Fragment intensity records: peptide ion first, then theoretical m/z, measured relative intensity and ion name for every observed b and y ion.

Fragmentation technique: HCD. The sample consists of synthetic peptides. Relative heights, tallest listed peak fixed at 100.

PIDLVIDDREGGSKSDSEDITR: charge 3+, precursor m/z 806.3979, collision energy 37
175.119 = 54% [y1]
211.144 = 38% [b2]
276.167 = 9% [y2]
326.171 = 100% [b3]
389.251 = 55% [y3]
439.255 = 19% [b4]
504.278 = 11% [y4]
720.352 = 64% [y6]
768.866 = 41% [y14^2]
826.380 = 74% [y15^2]
835.379 = 12% [y7]
883.893 = 17% [y16^2]
922.411 = 14% [y8]
940.435 = 39% [y17^2]
989.969 = 31% [y18^2]
1046.511 = 33% [y19^2]
1104.025 = 56% [y20^2]
1160.567 = 24% [y21^2]
1251.581 = 7% [y12]
1380.624 = 4% [y13]

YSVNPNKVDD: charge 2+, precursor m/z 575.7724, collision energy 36
134.045 = 20% [y1]
249.072 = 28% [y2]
251.103 = 67% [b2]
344.169 = 19% [y6^2]
350.171 = 3% [b3]
401.190 = 4% [y7^2]
464.214 = 11% [b4]
476.235 = 31% [y4]
561.267 = 4% [b5]
590.278 = 16% [y5]
687.331 = 100% [y6]
801.374 = 24% [y7]
900.442 = 6% [y8]
902.473 = 5% [b8]
987.474 = 10% [y9]

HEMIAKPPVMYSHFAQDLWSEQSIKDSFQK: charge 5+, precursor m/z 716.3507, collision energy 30
147.113 = 48% [y1]
267.109 = 99% [b2]
275.171 = 10% [y2]
376.701 = 5% [y6^2]
398.149 = 54% [b3]
404.213 = 89% [b7^2]
422.240 = 9% [y3]
452.739 = 8% [b8^2]
476.759 = 12% [y8^2]
502.273 = 15% [b9^2]
507.916 = 35% [b13^3]
509.272 = 33% [y4]
511.233 = 63% [b4]
540.788 = 17% [y9^2]
556.939 = 19% [b14^3]
567.794 = 6% [b10^2]
580.618 = 21% [b15^3]
582.270 = 100% [b5]
605.309 = 13% [y10^2]
623.304 = 15% [b16^3]
624.299 = 32% [y5]
648.825 = 31% [y11^2]
649.325 = 42% [b11^2]
661.647 = 62% [b17^3]
686.337 = 12% [y17^3]
692.841 = 10% [b12^2]
699.341 = 28% [b18^3]
710.365 = 70% [b6]
741.865 = 36% [y12^2]
752.394 = 47% [y6]
761.368 = 46% [b19^3]
761.371 = 46% [b13^2]
790.378 = 17% [b20^3]
798.407 = 28% [y13^2]
834.905 = 20% [b14^2]
855.920 = 26% [y14^2]
865.478 = 17% [y7]
919.950 = 21% [y15^2]
924.443 = 33% [y23^3]
952.510 = 29% [y8]
955.468 = 29% [y16^2]
956.794 = 24% [y24^3]
991.966 = 10% [b17^2]
1141.548 = 10% [b19^2]
1296.643 = 15% [y11]
1297.643 = 13% [b11]

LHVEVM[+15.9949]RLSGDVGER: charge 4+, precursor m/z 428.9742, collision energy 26
175.119 = 18% [y1]
181.095 = 4% [y3^2]
230.629 = 5% [y4^2]
240.134 = 2% [b4^2]
251.150 = 33% [b2]
304.162 = 12% [y2]
350.219 = 12% [b3]
361.183 = 100% [y3]
363.186 = 1% [b6^2]
441.237 = 1% [b7^2]
460.251 = 10% [y4]
479.261 = 7% [b4]
497.779 = 4% [b8^2]
541.295 = 6% [b9^2]
568.280 = 2% [y10^2]
569.805 = 2% [b10^2]
578.330 = 6% [b5]
627.319 = 64% [b11^2]

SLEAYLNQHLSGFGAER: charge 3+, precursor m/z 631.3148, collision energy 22
175.119 = 1% [y1]
201.123 = 52% [b2]
290.148 = 1% [y5^2]
304.162 = 1% [y2]
318.659 = 1% [y6^2]
330.166 = 19% [b3]
375.199 = 1% [y3]
401.203 = 11% [b4]
432.220 = 3% [y4]
487.246 = 3% [y9^2]
528.759 = 1% [b9^2]
551.275 = 4% [y10^2]
564.266 = 4% [b5]
579.289 = 1% [y5]
585.301 = 1% [b10^2]
608.297 = 25% [y11^2]
628.817 = 1% [b11^2]
636.310 = 4% [y6]
657.328 = 1% [b12^2]
664.839 = 29% [y12^2]
677.350 = 2% [b6]
723.342 = 5% [y7]
730.862 = 1% [b13^2]
746.371 = 42% [y13^2]
781.889 = 60% [y14^2]
791.393 = 1% [b7]
836.426 = 2% [y8]
846.410 = 100% [y15^2]
902.952 = 1% [y16^2]
973.485 = 1% [y9]
1056.511 = 1% [b9]
1101.544 = 1% [y10]
1215.587 = 1% [y11]